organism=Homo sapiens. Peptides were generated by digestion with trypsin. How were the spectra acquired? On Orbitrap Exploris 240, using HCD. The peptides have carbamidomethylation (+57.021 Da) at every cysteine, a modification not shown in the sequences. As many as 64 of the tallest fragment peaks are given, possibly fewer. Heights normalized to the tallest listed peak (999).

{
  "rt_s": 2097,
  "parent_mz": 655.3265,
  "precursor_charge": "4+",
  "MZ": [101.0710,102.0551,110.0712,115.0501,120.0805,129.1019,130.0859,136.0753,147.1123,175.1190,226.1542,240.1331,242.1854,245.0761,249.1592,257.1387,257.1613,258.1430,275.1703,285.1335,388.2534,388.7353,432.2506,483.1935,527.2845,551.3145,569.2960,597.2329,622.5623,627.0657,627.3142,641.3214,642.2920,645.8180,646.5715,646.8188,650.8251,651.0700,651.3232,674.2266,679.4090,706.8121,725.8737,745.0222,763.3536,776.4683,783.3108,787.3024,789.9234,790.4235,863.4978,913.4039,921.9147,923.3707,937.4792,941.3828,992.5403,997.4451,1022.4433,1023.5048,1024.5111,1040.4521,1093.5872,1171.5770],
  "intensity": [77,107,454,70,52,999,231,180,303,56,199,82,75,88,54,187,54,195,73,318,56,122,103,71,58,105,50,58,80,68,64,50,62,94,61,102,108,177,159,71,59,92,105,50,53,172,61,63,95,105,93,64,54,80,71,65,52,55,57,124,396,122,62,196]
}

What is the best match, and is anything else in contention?
GGSGSHNWGTVKDELTESPKYIQK (0.99)

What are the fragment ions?
imm. Q 101.0710
imm. E 102.0551
imm. H 110.0712
b2 115.0501
y1-H2O 129.1019
y1-NH3 130.0859
imm. Y 136.0753
y1 147.1123
int(PK) 226.1542
int(DE) 245.0761
y2-H2O 257.1613
y2-NH3 258.1430
y2 275.1703
y3 388.2534
y6++ 388.7353
y7++ 432.2506
b6 483.1935
y4 551.3145
b7 597.2329
b13++ 642.2920
precursor-H2O++++ 650.8251
precursor-NH3++++ 651.0700
precursor-NH3++++ isotope 651.3232
y5 679.4090
b14++ 706.8121
y12++ 725.8737
b15++ 763.3536
y6 776.4683
b8 783.3108
y13++ 789.9234
y13++ isotope 790.4235
y7 863.4978
b18-NH3++ 913.4039
b18++ 921.9147
b10-H2O 923.3707
b10 941.3828
y8 992.5403
b11-H2O 1022.4433
b11 1040.4521
y9 1093.5872

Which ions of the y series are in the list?
y1, y2, y3, y4, y5, y6, y7, y8, y9, y12 and y13.

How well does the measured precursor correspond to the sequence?
-0.1 ppm, based on a calculated m/z of 655.3266.

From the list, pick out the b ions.
b2, b6, b7, b8, b10, b11, b13, b14, b15 and b18.